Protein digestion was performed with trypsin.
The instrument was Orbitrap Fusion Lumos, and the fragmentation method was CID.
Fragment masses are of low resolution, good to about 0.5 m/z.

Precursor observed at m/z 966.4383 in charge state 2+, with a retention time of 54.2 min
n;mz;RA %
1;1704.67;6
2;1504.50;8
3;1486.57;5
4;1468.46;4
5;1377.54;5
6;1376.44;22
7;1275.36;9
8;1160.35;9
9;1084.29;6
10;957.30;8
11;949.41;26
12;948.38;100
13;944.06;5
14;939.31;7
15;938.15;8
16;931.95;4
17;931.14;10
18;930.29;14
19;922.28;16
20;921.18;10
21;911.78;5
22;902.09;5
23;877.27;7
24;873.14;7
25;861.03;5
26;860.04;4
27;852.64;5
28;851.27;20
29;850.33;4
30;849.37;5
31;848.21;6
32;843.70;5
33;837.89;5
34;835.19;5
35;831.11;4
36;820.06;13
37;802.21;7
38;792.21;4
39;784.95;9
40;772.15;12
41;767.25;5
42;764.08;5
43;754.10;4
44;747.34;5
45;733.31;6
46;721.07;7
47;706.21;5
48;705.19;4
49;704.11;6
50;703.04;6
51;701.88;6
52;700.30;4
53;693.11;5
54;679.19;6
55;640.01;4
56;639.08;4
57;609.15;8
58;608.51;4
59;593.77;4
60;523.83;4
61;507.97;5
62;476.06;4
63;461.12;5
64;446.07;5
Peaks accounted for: 446.07 y3 +C(nem)AK, 609.15 y4 +Y, 873.14 y6 +TY, 1275.36 y10, 1376.44 y11 +T, 1504.50 y12 +Q, 1704.67 y14 +SL, 1486.57 b13, 1468.46 b13-H2O, 772.15 y5 or b7, 1160.35 y9 or b11, 957.30 precursor-H2O(2+), 1377.54 y11 isotope
Potential peptides:
  LNSLQTDDTATYYC(nem)AK - 99%
Theoretical neutral mass: 1930.8619 Da | Error: +0.1 ppm | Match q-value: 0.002 | Measured neutral mass: 1930.862 Da | Order not shown by the fragments: L1-N2, S3-L4, D7-A10, T11-Y12, C14-K16